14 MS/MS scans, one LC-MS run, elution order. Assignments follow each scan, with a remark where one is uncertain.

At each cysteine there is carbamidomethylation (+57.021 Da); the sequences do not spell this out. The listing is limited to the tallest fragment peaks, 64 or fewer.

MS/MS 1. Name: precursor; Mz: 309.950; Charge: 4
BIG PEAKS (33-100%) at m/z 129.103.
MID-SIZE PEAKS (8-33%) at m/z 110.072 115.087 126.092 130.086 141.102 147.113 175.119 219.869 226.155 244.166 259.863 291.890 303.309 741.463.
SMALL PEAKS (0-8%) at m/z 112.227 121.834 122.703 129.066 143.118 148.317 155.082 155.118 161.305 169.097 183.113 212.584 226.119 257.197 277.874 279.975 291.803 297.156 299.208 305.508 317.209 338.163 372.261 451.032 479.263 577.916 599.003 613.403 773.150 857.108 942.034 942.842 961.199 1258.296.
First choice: unknown

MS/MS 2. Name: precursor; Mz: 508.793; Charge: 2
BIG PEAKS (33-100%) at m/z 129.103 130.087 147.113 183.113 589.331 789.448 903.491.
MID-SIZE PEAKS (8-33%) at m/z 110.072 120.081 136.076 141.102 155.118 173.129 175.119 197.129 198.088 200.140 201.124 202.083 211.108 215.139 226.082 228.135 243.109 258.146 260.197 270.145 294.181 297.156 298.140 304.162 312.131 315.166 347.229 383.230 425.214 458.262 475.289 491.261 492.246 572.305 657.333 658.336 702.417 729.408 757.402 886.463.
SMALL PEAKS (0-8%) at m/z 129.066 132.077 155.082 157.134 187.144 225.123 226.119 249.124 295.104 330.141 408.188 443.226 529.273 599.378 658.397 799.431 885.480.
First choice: INSLNQSIK [secure, 99%]
Chemical formula: C43H77N13O15 | Protein's organism: Mus musculus | Order taken from the database: none
Annotation: y1-H2O = 129.103 | y1-NH3 = 130.087 | y1 = 147.113 | internal SL-CO = 173.129 | internal SL-H2O = 183.113 | a2 = 200.140 | internal SL = 201.124 | internal NS = 202.083 | b2-NH3 = 211.108 | b2 = 228.135 | internal NQ = 243.109 | y2 = 260.197 | b3-H2O = 297.156 | b3-NH3 = 298.140 | internal NQS-H2O = 312.131 | b3 = 315.166 | internal NQS = 330.141 | y3 = 347.229 | internal SLNQ = 443.226 | y4-NH3 = 458.262 | y4 = 475.289 | y5-NH3 = 572.305 | y5 = 589.331 | y6 = 702.417 | y7 = 789.448 | y8-H2O = 885.480 | y8-NH3 = 886.463 | y8 = 903.491

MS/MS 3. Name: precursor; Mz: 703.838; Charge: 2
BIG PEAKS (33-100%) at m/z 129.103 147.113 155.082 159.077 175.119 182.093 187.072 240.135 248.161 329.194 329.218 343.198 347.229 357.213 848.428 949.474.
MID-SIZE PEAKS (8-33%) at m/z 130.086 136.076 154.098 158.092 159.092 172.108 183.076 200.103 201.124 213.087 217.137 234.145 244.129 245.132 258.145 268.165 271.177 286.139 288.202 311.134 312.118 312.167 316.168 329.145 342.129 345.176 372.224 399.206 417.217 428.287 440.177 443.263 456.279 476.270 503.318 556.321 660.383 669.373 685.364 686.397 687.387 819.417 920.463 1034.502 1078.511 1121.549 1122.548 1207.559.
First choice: QAEETYENIPGR [probable, 90%]
Chemical formula: C59H91N17O23 | Protein's organism: Mus musculus | Order taken from the database: Q1-A2, N8-I9, P10-G11
Annotation: immonium Y = 136.076 | y1-NH3 = 158.092 | a2 = 172.108 | y1 = 175.119 | b2-H2O = 182.093 | b2-NH3 = 183.076 | b2 = 200.103 | internal IPG = 268.165 | b3-H2O = 311.134 | b3-NH3 = 312.118 | y3-NH3 = 312.167 | b3 = 329.145 | y3 = 329.194 | b4-H2O = 440.177 | y5 = 556.321 | y6 = 685.364 | y7 = 848.428 | y8 = 949.474 | y9 = 1078.511 | y10 = 1207.559

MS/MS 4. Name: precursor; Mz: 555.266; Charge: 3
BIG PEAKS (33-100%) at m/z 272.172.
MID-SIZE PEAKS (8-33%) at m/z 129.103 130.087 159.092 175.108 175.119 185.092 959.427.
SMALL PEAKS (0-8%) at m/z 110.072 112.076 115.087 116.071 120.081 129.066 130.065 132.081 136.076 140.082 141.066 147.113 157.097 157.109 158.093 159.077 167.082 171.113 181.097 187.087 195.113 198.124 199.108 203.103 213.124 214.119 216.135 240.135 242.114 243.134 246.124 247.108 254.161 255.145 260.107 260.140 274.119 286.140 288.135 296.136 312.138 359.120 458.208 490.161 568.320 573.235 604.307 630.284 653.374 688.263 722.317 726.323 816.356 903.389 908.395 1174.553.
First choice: TTTWSKPTMQDDPR [probable, 90%]
Chemical formula: C70H110N20O25S | Protein's organism: Mus musculus | Order taken from the database: T3-W4, S5-K6, P7-M9, Q10-D12
Annotation: y1-H2O = 157.109 | y1-NH3 = 158.093 | immonium W = 159.092 | internal PT-CO = 171.113 | a2 = 175.108 | y1 = 175.119 | internal PT-H2O = 181.097 | b2-H2O = 185.092 | internal SK-H2O = 198.124 | internal PT = 199.108 | b2 = 203.103 | internal SK = 216.135 | internal WS-CO = 246.124 | y2-H2O = 254.161 | y2-NH3 = 255.145 | internal MQ = 260.107 | internal TW-CO = 260.140 | y2 = 272.172 | internal WS = 274.119 | b3-H2O = 286.140 | internal TW = 288.135 | internal QDD = 359.120 | internal PTMQ = 458.208 | internal MQDD = 490.161 | internal PTMQD = 573.235 | y5 = 630.284 | internal PTMQDD = 688.263 | y8 = 959.427 | y10 = 1174.553

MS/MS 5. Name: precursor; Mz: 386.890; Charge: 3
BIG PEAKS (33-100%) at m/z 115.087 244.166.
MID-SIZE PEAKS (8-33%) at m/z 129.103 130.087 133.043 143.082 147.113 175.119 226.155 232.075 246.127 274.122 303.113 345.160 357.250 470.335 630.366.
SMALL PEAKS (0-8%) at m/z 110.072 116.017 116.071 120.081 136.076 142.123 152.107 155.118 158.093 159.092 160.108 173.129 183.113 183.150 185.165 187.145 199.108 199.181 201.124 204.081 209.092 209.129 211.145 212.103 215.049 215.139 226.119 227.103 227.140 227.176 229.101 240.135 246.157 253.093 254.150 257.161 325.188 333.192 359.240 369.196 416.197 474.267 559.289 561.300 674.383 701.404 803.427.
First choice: INKELSDLAR [probable, 90%]
Chemical formula: C49H87N15O17 | Protein's organism: Mus musculus | Order taken from the database: I1-K3
Annotation: y1-NH3 = 158.093 | y1 = 175.119 | y2 = 246.157 | y3 = 359.240 | y4 = 474.267 | y5 = 561.300 | y6 = 674.383 | y7 = 803.427
Probable co-eluting peptide: AACLLPK [z=2] - b2 = 143.082 | y1 = 147.113 | y2 = 244.166 | b3 = 303.113 | y3 = 357.250 | b4 = 416.197 | y4 = 470.335 | y5 = 630.366 | y6 = 701.404

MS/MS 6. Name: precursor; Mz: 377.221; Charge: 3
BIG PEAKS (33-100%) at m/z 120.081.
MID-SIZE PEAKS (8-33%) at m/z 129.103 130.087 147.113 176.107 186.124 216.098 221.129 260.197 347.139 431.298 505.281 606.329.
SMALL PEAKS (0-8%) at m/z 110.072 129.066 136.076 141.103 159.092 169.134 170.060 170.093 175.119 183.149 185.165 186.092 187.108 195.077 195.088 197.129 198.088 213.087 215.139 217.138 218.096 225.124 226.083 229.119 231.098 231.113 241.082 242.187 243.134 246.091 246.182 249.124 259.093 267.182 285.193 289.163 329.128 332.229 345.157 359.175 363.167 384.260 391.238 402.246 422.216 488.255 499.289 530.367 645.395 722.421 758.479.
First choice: IEELDVGKVK [probable, 90%]
Chemical formula: C50H88N12O17 | Protein's organism: Mus musculus | Order taken from the database: I1-E2, G7-K8
Annotation: y1-H2O = 129.103 | y1-NH3 = 130.087 | y1 = 147.113 | a2 = 215.139 | b2-H2O = 225.124 | b2 = 243.134 | y2 = 246.182 | y4 = 431.298 | y5 = 530.367 | y6 = 645.395 | y7 = 758.479

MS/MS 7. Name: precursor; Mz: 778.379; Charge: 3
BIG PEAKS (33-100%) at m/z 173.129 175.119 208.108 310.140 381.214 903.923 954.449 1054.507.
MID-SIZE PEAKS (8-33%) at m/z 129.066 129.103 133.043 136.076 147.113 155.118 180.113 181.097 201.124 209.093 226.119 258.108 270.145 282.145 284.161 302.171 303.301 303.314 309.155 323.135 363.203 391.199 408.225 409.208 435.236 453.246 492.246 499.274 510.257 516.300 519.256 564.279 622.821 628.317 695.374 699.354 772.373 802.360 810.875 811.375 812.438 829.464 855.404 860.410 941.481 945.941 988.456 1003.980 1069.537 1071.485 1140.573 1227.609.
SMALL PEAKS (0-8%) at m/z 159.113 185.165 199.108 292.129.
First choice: QPTVTSVCSESAQELAEGQRR [secure, 99%]
Chemical formula: C93H157N31O37S | Protein's organism: Mus musculus | Order taken from the database: Q1-P2, C8-E10, S11-E14, L15-E17, G18-R20
Annotation: immonium C(cam) = 133.043 | internal TV-CO = 173.129 | y1 = 175.119 | internal PT-H2O = 181.097 | internal PT = 199.108 | internal TV = 201.124 | b2-H2O = 208.108 | b2-NH3 = 209.093 | b2 = 226.119 | internal QE = 258.108 | internal TVT-H2O = 284.161 | internal TVT = 302.171 | b3-H2O = 309.155 | b3-NH3 = 310.140 | b4-H2O = 408.225 | b4-NH3 = 409.208 | y4-NH3 = 499.274 | b5-NH3 = 510.257 | y4 = 516.300 | y11++ = 622.821 | y5-NH3 = 628.317 | b7-H2O = 695.374 | y6-NH3 = 699.354 | prec-H2O+++ = 772.373 | y14-NH3++ = 802.360 | y14++ = 810.875 | y14++ isotope = 811.375 | y7-NH3 = 812.438 | y7 = 829.464 | b8-H2O = 855.404 | y15++ = 860.410 | y16++ = 903.923 | y8-NH3 = 941.481 | y17-NH3++ = 945.941 | y17++ = 954.449 | y18++ = 1003.980 | y19++ = 1054.507 | y9-NH3 = 1069.537 | b10-H2O = 1071.485 | y10-NH3 = 1140.573 | y11-NH3 = 1227.609

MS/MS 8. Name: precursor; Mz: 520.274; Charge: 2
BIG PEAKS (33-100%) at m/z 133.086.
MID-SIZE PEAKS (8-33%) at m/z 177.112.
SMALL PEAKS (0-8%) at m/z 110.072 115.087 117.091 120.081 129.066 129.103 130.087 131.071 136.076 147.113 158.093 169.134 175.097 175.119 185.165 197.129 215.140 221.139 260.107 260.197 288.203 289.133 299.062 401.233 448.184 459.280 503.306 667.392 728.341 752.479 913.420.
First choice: unassigned

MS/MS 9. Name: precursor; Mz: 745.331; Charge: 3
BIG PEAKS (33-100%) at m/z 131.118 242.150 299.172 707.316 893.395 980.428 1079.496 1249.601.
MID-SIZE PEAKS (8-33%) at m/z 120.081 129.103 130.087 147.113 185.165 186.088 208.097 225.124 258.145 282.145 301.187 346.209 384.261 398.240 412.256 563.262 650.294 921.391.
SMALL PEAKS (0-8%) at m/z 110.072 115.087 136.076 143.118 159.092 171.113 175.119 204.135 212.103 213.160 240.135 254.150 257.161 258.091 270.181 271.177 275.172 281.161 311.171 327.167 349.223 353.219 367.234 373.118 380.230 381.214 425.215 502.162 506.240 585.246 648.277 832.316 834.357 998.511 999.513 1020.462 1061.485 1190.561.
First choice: SKDPCDEPCFPNVNCIPGK [probable, 90%]
Chemical formula: C93H144N26O32S3 | Protein's organism: Mus musculus | Order taken from the database: S1-E7, P8-F10, P11-I16
Annotation: immonium F = 120.081 | y1-H2O = 129.103 | y1-NH3 = 130.087 | y1 = 147.113 | y2 = 204.135 | y3 = 301.187 | b7 = 832.316 | y9 = 998.511 | y9 isotope = 999.513
Probable co-eluting peptide: LQGIVSWGSGCAQK [z=2] - b2 = 242.150 | y2 = 275.172 | b3 = 299.172 | y3 = 346.209 | b4 = 412.256 | y4 = 506.240 | y5 = 563.262 | y6 = 650.294 | y7 = 707.316 | y8 = 893.395 | y9 = 980.428 | y10 = 1079.496 | y12 = 1249.601

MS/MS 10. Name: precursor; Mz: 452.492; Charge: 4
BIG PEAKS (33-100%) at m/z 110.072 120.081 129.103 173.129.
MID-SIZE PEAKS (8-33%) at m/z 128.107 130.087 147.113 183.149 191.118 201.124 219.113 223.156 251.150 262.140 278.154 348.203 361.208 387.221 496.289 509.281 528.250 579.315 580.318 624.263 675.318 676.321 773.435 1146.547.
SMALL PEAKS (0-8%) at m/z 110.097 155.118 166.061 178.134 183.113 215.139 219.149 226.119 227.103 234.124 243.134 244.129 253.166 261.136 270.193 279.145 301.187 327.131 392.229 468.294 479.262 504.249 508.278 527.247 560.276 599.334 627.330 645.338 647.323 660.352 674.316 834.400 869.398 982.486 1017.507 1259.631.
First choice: TVPLHLEEDIRPEMK [secure, 99%]
Chemical formula: C79H131N21O25S | Protein's organism: Mus musculus | Order taken from the database: T1-V2, P3-H5, E8-D9, P12-E13
Annotation: immonium H = 110.072 | y1-H2O = 129.103 | y1-NH3 = 130.087 | y1 = 147.113 | a2 = 173.129 | b2-H2O = 183.113 | b2 = 201.124 | y2 = 278.154 | internal PLH = 348.203 | y6++ = 387.221 | internal IRPE = 496.289 | y4 = 504.249 | y5 = 660.352 | y6 = 773.435 | y8 = 1017.507 | y9 = 1146.547 | y10 = 1259.631

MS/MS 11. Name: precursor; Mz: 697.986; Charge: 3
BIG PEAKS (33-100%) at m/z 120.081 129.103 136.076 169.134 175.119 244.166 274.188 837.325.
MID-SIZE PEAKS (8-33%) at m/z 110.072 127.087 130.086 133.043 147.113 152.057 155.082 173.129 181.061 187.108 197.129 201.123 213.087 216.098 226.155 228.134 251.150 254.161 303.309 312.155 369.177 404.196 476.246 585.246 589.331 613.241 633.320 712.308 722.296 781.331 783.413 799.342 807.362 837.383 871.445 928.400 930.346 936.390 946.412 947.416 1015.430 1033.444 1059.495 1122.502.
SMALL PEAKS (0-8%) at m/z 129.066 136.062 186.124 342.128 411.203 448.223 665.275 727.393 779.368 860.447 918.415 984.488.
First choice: DVTCHVSFIPVDGCTCPK [secure, 99%]
Chemical formula: C88H138N24O29S3 | Order taken from the database: D1-H5, C14-T15
Annotation: immonium H = 110.072 | immonium F = 120.081 | y1-H2O = 129.103 | y1-NH3 = 130.086 | immonium C(cam) = 133.043 | y1 = 147.113 | a2 = 187.108 | y2-H2O = 226.155 | y2 = 244.166 | internal PVD = 312.155 | internal PVDG = 369.177 | y3 = 404.196 | a5 = 585.246 | b5 = 613.241 | y5 = 665.275 | b6 = 712.308 | y6 = 722.296 | b7-H2O = 781.331 | b7 = 799.342 | y7 = 837.325 | a8 = 918.415 | b8-H2O = 928.400 | y8 = 936.390 | b8 = 946.412 | y9-H2O = 1015.430 | y9 = 1033.444 | b9 = 1059.495

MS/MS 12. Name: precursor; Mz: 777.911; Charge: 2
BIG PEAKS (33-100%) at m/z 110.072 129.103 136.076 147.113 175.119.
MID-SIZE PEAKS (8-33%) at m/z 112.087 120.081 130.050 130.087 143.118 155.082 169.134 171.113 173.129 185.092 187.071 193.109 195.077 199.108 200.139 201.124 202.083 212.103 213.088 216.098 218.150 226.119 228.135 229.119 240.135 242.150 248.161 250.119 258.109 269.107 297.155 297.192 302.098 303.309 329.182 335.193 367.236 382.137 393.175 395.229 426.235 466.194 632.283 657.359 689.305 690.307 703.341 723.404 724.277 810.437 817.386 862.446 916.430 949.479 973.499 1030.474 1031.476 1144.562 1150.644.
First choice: LGLQLNNLGPEACR [probable, 90%]
Chemical formula: C65H111N21O21S | Protein's organism: Mus musculus | Order taken from the database: L1-G2, L3-L5, N7-L8, P10-C13
Annotation: immonium R-NH3 = 112.087 | a2 = 143.118 | b2 = 171.113 | y1 = 175.119 | b4-NH3 = 395.229 | y5 = 632.283 | y6 = 689.305 | y8 = 916.430 | y9 = 1030.474

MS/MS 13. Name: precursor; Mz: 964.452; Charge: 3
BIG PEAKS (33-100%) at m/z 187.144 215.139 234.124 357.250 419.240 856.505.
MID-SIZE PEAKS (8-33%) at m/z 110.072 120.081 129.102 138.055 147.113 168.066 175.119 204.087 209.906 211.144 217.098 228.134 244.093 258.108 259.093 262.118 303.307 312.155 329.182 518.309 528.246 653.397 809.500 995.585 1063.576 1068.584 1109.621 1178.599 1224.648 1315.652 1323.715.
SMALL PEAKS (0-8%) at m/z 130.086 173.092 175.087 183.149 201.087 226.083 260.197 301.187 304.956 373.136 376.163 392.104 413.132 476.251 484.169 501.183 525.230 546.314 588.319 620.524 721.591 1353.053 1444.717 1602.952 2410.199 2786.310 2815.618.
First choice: unidentified

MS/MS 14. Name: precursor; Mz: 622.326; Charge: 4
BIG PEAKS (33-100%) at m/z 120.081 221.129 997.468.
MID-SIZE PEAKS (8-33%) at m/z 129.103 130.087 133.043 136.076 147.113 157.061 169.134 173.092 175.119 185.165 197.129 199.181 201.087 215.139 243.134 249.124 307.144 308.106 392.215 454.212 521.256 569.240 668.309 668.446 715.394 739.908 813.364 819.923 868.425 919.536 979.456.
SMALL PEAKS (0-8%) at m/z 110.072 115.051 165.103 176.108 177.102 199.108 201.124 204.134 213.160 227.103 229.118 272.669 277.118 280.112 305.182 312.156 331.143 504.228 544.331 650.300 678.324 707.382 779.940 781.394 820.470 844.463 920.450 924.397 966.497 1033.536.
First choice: LEAELDEEKNTVELLTDRVNR [uncertain, 60%]
Annotation: y1 = 175.119 | a2 = 215.139 | b2 = 243.134 | y4++ = 272.669 | y4 = 544.331 | y12++ = 715.394
Probable co-eluting peptide: TFESLVDFCK [z=2] - y1 = 147.113 | b2 = 249.124 | y2 = 307.144 | y3 = 454.212 | y4 = 569.240 | y5 = 668.309 | y6 = 781.394 | y7 = 868.425 | y8 = 997.468

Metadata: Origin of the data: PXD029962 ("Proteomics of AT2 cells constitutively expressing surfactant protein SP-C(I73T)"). organism=Mus musculus. The digesting enzyme was trypsin. The measurements used Q Exactive HF as the mass spectrometer and HCD for fragmentation.